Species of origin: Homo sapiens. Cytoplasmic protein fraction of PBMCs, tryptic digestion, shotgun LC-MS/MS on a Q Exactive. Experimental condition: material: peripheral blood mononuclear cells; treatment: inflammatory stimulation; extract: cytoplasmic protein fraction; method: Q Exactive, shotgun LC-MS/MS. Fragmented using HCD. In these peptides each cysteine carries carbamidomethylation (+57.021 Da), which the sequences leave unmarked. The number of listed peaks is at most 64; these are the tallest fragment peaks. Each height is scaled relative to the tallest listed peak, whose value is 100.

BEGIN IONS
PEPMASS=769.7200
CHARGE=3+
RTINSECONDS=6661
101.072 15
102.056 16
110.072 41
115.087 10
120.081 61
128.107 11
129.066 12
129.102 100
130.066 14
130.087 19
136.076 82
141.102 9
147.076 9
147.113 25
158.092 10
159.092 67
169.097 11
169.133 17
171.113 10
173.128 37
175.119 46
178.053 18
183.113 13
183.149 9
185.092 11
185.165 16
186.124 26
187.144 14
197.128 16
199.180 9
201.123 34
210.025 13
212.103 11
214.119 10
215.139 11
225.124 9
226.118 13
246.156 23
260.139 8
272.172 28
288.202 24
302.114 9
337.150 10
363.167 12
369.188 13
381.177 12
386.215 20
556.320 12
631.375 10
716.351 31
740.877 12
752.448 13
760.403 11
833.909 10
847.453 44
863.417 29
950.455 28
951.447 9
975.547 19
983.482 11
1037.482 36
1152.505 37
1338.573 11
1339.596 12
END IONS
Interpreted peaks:
  120.08 imm(F)
  158.09 y1-NH3
  159.09 imm(W)
  175.12 y1
  214.12 b3²⁺
  272.17 y2
  369.19 y3-NH3
  386.22 y3
  556.32 y5
  716.35 y6
  863.42 y7
  950.46 y8
  1037.48 y9
  1152.51 y10
Putative peptide: (+42.01)-DIRVSRVTWDSSFCAVNPR (0.90)
Monoisotopic mass: 2306.1226 Da
Mass error: +6.7 ppm
Share of listed intensity explained: 32%
Backbone bonds with an ion: 10 of 18
Protein match: Coronin-1C (CORO1C, Q9ULV4)
Residues: 26-44
Species: Homo sapiens
Stretches of unproven order: D1-R3, V4-W9, A15-V16